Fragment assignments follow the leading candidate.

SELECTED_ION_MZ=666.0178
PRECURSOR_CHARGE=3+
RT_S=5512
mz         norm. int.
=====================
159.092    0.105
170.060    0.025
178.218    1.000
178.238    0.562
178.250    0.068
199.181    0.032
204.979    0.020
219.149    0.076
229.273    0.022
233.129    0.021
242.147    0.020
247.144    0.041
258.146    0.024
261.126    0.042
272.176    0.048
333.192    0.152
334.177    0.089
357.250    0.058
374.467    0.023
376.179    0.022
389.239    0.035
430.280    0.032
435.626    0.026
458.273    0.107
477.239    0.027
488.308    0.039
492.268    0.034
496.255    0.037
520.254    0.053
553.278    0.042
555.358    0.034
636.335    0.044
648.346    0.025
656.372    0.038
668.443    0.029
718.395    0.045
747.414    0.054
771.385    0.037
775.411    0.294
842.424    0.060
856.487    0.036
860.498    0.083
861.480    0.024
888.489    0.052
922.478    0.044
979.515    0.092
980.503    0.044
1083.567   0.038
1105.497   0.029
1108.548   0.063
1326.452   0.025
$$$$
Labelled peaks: 258.146 y2-H2O; 389.239 y3; 430.280 a4; 458.273 b4; 488.308 y4; 718.395 b6; 747.414 a7; 775.411 b7; 860.498 a8; 888.489 b8; 922.478 y8; 979.515 y9; 1108.548 y10
Sequences that fit:
1) RTSIPYGLEGGTEFVLEK	0.90
Modifications: none; Monoisotopic mass: 1995.0313 Da; Share of listed intensity explained: 24%
Likely also present: FVLQADSPDPLK, charge 2, m/z 665.36; its peaks: 247.144 b2; 357.250 y3; 771.385 y7; 842.424 y8; 1083.567 y10

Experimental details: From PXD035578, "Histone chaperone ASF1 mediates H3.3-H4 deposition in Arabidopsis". Taxonomy: Arabidopsis thaliana. The sample: strain: Col-0; method: IP-MS, 140 min gradient, Orbitrap. For digestion, trypsin was used. Fragmentation: HCD.